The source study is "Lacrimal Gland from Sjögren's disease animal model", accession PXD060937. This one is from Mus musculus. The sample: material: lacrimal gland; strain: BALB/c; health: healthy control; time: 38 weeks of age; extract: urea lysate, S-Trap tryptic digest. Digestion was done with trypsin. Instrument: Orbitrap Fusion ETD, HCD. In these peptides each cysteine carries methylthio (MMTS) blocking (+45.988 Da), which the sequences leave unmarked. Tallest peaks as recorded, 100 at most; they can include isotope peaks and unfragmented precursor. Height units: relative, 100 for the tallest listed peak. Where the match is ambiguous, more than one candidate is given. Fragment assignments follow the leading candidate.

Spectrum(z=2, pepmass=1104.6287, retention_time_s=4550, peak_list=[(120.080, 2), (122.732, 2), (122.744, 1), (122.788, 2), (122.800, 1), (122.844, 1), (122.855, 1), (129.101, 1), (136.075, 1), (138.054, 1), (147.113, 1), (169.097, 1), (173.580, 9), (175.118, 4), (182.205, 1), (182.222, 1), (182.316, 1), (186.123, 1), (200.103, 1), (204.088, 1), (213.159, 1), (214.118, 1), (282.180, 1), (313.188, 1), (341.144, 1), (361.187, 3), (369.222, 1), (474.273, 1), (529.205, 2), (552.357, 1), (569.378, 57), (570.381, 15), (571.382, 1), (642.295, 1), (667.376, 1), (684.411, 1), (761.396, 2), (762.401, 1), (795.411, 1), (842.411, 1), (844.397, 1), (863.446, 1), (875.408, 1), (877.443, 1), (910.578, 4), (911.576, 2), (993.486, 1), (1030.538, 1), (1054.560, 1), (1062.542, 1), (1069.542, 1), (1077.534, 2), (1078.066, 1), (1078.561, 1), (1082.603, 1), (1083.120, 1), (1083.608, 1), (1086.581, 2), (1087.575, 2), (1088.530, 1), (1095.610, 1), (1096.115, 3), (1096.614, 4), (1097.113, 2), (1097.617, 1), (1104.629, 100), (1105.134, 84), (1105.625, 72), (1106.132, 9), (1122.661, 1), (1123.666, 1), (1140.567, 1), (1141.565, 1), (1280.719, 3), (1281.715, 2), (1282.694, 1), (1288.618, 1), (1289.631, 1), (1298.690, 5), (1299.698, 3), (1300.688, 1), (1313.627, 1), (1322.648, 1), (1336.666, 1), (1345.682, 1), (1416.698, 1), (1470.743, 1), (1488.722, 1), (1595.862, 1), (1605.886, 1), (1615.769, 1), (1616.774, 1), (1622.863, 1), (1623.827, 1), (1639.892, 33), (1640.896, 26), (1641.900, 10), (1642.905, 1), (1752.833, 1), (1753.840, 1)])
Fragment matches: 175.118 = y1 +R, 569.378 = y5, 684.411 = y6 +D, 910.578 = y8 +II, 1122.661 = y10 +PD, 214.118 = b2 +NV, 361.187 = b3 +F, 474.273 = b4 +I, 1298.690 = b12, 1639.892 = b15 +IID, 552.357 = y5-NH3, 667.376 = y6-NH3, 1622.863 = b15-NH3, 186.123 = a2, 1095.610 = prec-H2O^2, 1096.115 = prec-NH3^2, 1104.629 = prec^2, 169.097 = internal PA, 282.180 = internal PAI, 120.080 = F immonium, 570.381 = y5 M+1, 571.382 = y5 M+2, 911.576 = y8 M+1, 1096.614 = prec-NH3^2 M+1, 1097.113 = prec-NH3^2 M+2, 1097.617 = prec-NH3^2 M+3, 1105.134 = prec^2 M+1, 1123.666 = y10 M+1, 1299.698 = b12 M+1, 1640.896 = b15 M+1, 1641.900 = b15 M+2, 1642.905 = b15 M+3
Sequences that fit:
- NVFIIGATNRPDIIDPAILR (prob. 90%)
Formula: C100H166N28O28; Calculated mass: 2207.2426 Da; Explained intensity: 70%; Cleavages seen: 8 of 19; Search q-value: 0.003; Protein match: Transitional endoplasmic reticulum ATPase (Vcp, Q01853); Organism: Mus musculus; Measured neutral mass: 2207.243 Da